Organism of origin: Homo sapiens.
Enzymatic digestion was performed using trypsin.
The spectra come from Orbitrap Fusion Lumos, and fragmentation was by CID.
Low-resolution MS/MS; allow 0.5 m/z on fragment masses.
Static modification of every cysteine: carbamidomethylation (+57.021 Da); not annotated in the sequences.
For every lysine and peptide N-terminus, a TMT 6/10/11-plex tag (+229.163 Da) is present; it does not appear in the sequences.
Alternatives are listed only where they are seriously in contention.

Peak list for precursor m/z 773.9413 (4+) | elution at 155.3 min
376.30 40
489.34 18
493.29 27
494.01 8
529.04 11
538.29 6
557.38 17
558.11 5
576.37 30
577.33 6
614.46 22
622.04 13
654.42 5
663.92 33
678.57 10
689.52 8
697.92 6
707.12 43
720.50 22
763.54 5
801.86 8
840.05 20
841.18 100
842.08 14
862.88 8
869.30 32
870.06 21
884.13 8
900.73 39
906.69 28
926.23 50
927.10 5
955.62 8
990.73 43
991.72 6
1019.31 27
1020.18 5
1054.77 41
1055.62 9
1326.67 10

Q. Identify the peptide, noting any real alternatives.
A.
* CLPLEEGQAVLQLGIEGAPQALSIK (99%)

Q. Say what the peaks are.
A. b13++ (841.18); b15++ (926.23); b16++ (990.73); y12++ (707.12); b18++ (1054.77); y1 (376.30); b10++ (663.92); b14++ (869.30); y3 (576.37); y7++ (493.29); b17++ (1019.31); b9++ (614.46); b11++ (720.50); y2 (489.34); y9++ (557.38); y10++ (622.04); y8++ (529.04); b10 (1326.67); y11++ (678.57); y15++ (884.13); y4 (689.52); y3 iso1 (577.33); y12-H2O++ (697.92); y13++ (763.54)

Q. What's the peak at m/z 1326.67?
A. m/z 1326.67: b10, the first 10 residues (CLPLEEGQAV), charge 1+.

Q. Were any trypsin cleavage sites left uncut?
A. No.